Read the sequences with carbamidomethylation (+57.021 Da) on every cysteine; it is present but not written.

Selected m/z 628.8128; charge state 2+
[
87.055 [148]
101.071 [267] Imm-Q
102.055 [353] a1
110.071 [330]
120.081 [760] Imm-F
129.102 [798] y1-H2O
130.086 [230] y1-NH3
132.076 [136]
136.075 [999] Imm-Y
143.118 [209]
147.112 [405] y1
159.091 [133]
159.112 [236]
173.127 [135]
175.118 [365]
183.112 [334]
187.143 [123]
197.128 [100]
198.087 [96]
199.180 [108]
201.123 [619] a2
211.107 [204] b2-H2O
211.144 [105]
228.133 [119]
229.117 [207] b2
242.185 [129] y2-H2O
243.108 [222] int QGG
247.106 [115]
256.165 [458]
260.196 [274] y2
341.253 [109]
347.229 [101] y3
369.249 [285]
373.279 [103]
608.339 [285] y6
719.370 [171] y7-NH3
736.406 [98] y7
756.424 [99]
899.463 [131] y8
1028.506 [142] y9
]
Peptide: EVEYQGGFSLK
How sure: almost certain, 99%
Precursor mass error: +2.1 ppm | Bond coverage: 7 of 10 | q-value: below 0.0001 | Observed mass: 1255.611 Da | Order not fixed by the main ion series: E1-V2, G6-F8

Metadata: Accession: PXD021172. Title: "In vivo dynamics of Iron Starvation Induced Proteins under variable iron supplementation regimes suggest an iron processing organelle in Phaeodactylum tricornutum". organism=Phaeodactylum tricornutum. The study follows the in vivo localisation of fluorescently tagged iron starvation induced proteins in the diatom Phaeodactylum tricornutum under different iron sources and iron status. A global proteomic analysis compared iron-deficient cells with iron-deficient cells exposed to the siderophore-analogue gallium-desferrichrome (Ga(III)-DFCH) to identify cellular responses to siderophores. Experimental condition: material: cells. Enzyme used for proteolysis: trypsin. Mass spectrometer used: Q Exactive Plus.